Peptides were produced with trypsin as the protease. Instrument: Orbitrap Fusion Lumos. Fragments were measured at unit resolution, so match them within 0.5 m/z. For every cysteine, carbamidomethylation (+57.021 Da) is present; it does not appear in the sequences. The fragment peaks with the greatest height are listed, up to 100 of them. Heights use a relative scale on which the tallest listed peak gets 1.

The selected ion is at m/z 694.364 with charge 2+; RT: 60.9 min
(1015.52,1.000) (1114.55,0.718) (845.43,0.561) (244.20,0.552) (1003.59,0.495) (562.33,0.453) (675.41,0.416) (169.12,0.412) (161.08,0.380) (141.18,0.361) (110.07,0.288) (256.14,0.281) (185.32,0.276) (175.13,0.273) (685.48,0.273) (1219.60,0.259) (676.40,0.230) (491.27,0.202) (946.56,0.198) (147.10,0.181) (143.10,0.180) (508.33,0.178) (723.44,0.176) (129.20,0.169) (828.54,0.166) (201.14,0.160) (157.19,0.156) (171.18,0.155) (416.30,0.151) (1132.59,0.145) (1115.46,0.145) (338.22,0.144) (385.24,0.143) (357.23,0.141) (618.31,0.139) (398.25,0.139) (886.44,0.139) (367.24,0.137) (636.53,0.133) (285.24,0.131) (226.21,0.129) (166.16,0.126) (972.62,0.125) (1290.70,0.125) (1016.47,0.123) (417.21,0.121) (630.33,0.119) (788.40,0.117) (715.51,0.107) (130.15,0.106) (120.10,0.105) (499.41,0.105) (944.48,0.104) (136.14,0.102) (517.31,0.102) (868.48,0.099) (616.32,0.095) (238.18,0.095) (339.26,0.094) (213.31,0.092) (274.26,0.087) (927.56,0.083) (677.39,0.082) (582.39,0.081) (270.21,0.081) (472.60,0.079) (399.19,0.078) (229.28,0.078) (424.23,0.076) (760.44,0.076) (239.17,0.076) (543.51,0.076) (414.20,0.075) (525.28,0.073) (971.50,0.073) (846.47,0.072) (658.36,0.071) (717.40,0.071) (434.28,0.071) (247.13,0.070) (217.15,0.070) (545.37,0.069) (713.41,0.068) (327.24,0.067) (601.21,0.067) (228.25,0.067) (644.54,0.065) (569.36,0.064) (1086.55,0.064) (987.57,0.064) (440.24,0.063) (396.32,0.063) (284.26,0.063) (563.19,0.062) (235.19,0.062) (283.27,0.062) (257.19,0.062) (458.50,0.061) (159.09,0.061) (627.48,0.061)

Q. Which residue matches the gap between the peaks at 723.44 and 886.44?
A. The residue mass of tyrosine (Y) is 163.06, which matches the gap of 163.00.

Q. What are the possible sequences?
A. AVNITHSYEVIAA, 0.99

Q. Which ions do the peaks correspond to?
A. 110.07: imm(H) | 136.14: imm(Y) | 143.10: a2 or y2-H2O | 161.08: y2 | 171.18: b2 | 256.14: y3-H2O | 274.26: y3 | 285.24: b3 | 398.25: b4 | 499.41: b5 | 618.31: b6-H2O | 636.53: b6 | 685.48: prec-H2O²⁺ | 723.44: b7 | 868.48: b8-H2O | 886.44: b8 | 987.57: a9 | 1015.52: b9 | 1016.47: b9 isotope | 1114.55: b10 | 1115.46: b10 isotope

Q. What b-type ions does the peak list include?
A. b2, b3, b4, b5, b6, b7, b8, b9 and b10.

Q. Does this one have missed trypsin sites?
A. No site was missed.

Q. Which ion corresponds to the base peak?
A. For m/z 1015.52, the assignment is b9: the first 9 residues (AVNITHSYE), charge 1+.

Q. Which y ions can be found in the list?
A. y2 and y3.